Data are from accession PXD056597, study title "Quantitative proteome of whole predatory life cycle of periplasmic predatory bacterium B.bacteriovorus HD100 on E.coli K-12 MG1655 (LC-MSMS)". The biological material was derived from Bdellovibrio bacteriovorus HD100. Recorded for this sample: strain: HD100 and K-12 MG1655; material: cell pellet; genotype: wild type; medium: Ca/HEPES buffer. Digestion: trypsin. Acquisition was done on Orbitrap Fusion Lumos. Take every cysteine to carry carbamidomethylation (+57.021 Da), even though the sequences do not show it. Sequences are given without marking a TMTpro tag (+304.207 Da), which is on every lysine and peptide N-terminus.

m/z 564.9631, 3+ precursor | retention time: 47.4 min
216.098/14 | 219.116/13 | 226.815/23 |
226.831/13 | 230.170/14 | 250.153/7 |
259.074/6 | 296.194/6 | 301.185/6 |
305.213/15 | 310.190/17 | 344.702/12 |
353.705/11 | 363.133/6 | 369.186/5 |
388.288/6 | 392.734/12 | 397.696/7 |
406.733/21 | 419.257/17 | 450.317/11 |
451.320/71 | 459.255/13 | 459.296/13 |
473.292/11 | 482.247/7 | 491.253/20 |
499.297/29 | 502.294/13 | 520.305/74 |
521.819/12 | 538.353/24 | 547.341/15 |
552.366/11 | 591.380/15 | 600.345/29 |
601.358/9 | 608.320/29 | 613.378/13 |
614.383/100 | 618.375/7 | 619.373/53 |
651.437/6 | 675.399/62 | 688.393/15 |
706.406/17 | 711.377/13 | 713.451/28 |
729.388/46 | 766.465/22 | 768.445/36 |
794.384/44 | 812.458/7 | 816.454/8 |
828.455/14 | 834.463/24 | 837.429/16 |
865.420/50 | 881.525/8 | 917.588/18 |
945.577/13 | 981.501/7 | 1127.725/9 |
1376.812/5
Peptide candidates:
- TSDEGAVETPLNR | 0.99
Mods: only the fixed ones; Precursor error: +1.4 ppm; Share of listed intensity explained: 23%; Backbone bonds with an ion: 6 of 12; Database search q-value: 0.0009; Protein match: ABC transporter substrate-binding protein (Bd1982, Q6MLM5); Observed mass: 1691.867 Da; Order not fixed by the main ion series: T1-D3, E4-G5, P10-R13
Peaks accounted for:
y4++	250.153
intact tag	305.213
y4+	499.297
y5+	600.345
b3+	608.320
y6-H2O+	711.377
y6+	729.388
b5+	794.384
y7+	828.455
a6+	837.429
b6+	865.420
Looks chimeric with: NTVSQM[Oxidation]VYK/3 at m/z 565.32, with y1+ 451.320, b2+ 520.305, y2+ 614.383, b3+ 619.373, b4+ 706.406, y3+ 713.451, b5+ 834.463, b6+ 981.501